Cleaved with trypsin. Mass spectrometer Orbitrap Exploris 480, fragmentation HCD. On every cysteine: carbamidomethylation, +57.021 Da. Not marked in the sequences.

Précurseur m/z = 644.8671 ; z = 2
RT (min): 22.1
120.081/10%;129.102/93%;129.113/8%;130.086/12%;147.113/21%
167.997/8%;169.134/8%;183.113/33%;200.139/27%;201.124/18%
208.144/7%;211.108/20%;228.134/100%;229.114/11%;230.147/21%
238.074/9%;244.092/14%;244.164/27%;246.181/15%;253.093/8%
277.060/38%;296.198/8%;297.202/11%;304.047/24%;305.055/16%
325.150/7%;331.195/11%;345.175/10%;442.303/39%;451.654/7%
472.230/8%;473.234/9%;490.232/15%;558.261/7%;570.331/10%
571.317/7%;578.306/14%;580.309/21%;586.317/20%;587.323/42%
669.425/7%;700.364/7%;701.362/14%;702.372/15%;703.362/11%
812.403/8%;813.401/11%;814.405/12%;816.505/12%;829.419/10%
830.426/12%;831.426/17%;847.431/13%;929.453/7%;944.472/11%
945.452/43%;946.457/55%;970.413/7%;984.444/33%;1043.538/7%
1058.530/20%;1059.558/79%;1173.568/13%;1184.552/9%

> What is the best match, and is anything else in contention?
  TKDQFVQPVVK: 0.99

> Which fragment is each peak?
* 129.102 = y1-H2O
* 442.303 = y4
* 147.113 = y1
* 230.147 = b2
* 246.181 = y2
* 701.362 = b6-H2O
* 847.431 = b7
* 816.505 = y7
* 130.086 = y1-NH3
* 944.472 = b8
* 829.419 = b7-H2O
* 120.081 = immonium F
* 345.175 = b3
* 473.234 = b4
* 669.425 = y6
* 1043.538 = b9

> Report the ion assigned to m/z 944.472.
m/z 944.472 is identified as b8, representing the first 8 residues (TKDQFVQP), charge 1+.